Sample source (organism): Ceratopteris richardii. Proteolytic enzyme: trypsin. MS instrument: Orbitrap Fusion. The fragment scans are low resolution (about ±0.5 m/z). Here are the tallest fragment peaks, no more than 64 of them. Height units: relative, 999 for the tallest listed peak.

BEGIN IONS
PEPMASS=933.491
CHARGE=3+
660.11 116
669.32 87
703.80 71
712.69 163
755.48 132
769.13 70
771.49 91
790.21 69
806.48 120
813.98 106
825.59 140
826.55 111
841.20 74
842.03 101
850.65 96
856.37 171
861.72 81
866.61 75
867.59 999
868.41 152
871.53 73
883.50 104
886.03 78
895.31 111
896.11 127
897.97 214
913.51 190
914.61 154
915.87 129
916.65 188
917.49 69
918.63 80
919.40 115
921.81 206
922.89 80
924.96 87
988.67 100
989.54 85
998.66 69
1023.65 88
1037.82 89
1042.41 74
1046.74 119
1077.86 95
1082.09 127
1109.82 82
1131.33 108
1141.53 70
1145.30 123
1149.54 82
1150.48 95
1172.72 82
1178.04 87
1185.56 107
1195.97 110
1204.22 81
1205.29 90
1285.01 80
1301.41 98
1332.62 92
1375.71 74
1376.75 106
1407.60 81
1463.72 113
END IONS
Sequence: VGDSGENYVDILLSPVQVGTPVNNALK
Conf.: good
Modifications: none
Formula: C123H200N32O42
Theoretical neutral mass: 2797.4498 Da
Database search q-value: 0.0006
Neutral mass: 2797.451 Da
Stretches of unproven order: V1-I11, S14-V18, P21-K27
Ion assignments: 755.48 is y7; 856.37 is y8; 913.51 is y9; 712.69 is y14++; 769.13 is y15++; 825.59 is y16++; 1149.54 is b11; 1375.71 is b13